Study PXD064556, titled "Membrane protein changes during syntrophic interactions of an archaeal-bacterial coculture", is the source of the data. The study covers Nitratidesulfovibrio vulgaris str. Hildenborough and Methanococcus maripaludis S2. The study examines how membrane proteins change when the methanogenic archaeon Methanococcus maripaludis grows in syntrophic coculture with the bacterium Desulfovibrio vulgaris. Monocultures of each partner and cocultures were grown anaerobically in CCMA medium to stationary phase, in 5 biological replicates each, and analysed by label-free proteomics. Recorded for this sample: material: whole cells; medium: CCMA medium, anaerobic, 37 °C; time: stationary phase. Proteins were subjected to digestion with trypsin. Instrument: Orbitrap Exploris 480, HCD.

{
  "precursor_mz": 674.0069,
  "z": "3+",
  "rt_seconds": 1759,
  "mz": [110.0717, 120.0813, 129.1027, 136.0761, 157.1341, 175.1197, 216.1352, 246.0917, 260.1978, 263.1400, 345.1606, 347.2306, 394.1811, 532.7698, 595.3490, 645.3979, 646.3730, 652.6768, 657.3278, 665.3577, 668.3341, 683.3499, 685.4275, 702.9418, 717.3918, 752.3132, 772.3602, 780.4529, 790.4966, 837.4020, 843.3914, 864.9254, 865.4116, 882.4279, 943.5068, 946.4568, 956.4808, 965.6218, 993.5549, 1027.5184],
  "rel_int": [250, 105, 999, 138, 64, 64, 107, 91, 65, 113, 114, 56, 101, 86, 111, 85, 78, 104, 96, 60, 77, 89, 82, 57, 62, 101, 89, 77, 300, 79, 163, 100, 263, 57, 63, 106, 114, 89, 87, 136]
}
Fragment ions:
136.0761  immonium Y
260.1978  y2+
347.2306  y3+
532.7698  b9++
652.6768  parent-CH4SO+++
657.3278  y5+
668.3341  parent-NH3+++
752.3132  b6+
772.3602  y6+
837.4020  b14++
843.3914  y7+
864.9254  y15++
946.4568  y16++
956.4808  y8+
1027.5184  y9+
Candidates: {"KYSDEELKALADYM[Oxidation]SKL": "secure, 99%"}
Calculated monoisotopic mass: 2018.9871 Da
Precursor mass error: +5.8 ppm
Intensity explained: 30%
Bond coverage: 10 of 16
From protein: Cytochrome c-553 (cyf, P04032)
Taxon: Nitratidesulfovibrio vulgaris